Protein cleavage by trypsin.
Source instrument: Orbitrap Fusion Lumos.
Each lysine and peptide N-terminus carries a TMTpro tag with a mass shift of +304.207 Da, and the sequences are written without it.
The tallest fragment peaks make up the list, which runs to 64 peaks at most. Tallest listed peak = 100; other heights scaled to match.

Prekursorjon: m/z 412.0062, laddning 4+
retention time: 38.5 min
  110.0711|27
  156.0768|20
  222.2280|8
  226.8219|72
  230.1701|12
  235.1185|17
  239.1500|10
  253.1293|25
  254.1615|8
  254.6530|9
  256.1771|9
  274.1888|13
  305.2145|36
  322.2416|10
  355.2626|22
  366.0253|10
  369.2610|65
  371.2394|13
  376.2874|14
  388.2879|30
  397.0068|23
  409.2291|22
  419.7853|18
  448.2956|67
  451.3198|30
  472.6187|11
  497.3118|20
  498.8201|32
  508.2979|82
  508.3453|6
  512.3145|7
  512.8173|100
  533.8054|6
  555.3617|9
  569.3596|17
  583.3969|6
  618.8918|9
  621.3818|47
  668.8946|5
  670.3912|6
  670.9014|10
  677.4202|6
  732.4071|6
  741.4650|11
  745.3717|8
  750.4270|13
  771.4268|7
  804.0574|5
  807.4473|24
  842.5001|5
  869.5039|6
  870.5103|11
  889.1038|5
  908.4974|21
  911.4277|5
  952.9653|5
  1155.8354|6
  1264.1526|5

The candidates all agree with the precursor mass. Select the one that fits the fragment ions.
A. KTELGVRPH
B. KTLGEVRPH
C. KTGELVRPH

C
Matches among the b and y ions: 12 for A, 12 for B and 16 for C.

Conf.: 99%
Fragment matches: imm H (110.07); y1 (156.08); y2-H2O (235.12); y2 (253.13); RP internal (254.16); y4++ (254.65); VR internal (256.18); intact tag (305.21); b1++ (369.26); y3 (409.23); b2++ (419.79); b3++ (448.30); b8+++ (497.31); y4 (508.30); b4++ (512.82); b5++ (569.36); b6++ (618.89); y5 (621.38); y6-H2O (732.41); y6 (750.43); y7 (807.45); y8 (908.50)